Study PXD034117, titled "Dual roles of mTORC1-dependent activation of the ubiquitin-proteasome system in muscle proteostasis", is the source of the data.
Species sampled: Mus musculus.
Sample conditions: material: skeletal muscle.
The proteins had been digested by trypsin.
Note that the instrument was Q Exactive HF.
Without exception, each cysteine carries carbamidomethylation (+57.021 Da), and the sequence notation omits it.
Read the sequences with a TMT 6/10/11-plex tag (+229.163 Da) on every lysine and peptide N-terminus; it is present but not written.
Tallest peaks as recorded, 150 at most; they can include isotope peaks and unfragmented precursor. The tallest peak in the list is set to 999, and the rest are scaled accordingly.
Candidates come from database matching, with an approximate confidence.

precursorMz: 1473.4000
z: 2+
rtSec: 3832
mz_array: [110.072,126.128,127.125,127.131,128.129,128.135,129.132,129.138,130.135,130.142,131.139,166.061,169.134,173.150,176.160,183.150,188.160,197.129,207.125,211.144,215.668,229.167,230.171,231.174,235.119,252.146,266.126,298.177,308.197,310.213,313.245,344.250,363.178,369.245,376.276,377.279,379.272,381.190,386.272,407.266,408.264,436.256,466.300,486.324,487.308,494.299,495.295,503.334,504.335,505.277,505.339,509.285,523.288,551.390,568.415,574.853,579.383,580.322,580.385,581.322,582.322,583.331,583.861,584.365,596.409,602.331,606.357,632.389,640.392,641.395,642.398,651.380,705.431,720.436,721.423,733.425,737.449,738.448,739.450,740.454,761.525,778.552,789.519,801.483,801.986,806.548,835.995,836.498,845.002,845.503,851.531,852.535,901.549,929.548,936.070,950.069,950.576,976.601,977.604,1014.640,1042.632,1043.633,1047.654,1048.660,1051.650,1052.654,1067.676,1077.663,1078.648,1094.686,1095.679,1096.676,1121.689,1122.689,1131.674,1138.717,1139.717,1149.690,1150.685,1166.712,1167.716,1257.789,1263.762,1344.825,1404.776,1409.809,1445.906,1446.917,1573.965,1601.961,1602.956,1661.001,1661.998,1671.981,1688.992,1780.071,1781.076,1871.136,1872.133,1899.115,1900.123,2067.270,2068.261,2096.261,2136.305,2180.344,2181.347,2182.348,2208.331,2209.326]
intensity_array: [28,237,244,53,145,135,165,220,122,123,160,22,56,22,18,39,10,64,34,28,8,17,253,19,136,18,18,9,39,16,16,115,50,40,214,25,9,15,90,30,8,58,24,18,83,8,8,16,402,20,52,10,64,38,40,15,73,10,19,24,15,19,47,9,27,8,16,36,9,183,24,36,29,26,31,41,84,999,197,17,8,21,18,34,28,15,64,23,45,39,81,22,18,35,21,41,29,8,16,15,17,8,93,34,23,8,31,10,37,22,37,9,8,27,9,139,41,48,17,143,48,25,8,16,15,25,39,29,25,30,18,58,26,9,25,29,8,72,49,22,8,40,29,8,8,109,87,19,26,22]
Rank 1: RPIPISTTAPPIQSPLPVIPHQK (99%)
Modified residues: only the fixed ones | Calculated monoisotopic mass: 2944.7632 Da | Explained intensity: 86% | Bond coverage: 15 of 22 | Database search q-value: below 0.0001 | Protein match: LIM domain-binding protein 3 (Ldb3, Q9JKS4) | Residues: 85-107
Peak labels:
110.072	immonium H
126.128	tag reporter
127.125	tag reporter
127.131	tag reporter
128.129	tag reporter
128.135	tag reporter
129.132	tag reporter
129.138	tag reporter
130.135	tag reporter
130.142	tag reporter
131.139	tag reporter
169.134	internal PV-CO
183.150	internal PI-CO
197.129	internal PV
207.125	internal PH-CO
211.144	internal PI
230.171	tag ion
231.174	tag ion M+1
235.119	internal PH
266.126	internal HQ
298.177	internal PIS
308.197	internal PIP
310.213	internal LPV
363.178	internal PHQ
376.276	y1
377.279	y1 M+1
386.272	b1
407.266	internal PLPV
436.256	internal PPIQ
466.300	b2-NH3
486.324	y2-H2O
487.308	y2-NH3
504.335	y2
505.339	y2 M+1
523.288	internal PPIQS
568.415	a3
579.383	b3-NH3
580.385	b3-NH3 M+1
596.409	b3
641.395	y3
642.398	y3 M+1
720.436	y4-H2O
721.423	y4-NH3
737.449	b12 2+
738.448	y4
739.450	y4 M+1
740.454	y4 M+2
778.552	a5
789.519	b5-NH3
801.483	b13 2+
801.986	b13 2+ M+1
806.548	b5
835.995	b14-H2O 2+
836.498	b14-H2O 2+ M+1
845.002	b14 2+
845.503	b14 2+ M+1
851.531	y5
852.535	y5 M+1
950.069	b16 2+
950.576	b16 2+ M+1
977.604	b7-NH3
1047.654	y7
1048.660	y7 M+1
1067.676	a8
1077.663	b8-H2O
1078.648	b8-NH3
1095.679	b8
1096.676	b8 M+1
1138.717	a9
1139.717	a9 M+1
1149.690	b9-NH3
1150.685	b9-NH3 M+1
1166.712	b9
1167.716	b9 M+1
1257.789	y9
1263.762	b10
1344.825	y10
1573.965	a13
1601.961	b13
1602.956	b13 M+1
1661.001	a14
1661.998	a14 M+1
1671.981	b14-NH3
1688.992	b14
1780.071	y14
1781.076	y14 M+1
1871.136	a16
1872.133	a16 M+1
1899.115	b16
1900.123	b16 M+1
2180.344	a19
2181.347	a19 M+1
2182.348	a19 M+2
2208.331	b19
2209.326	b19 M+1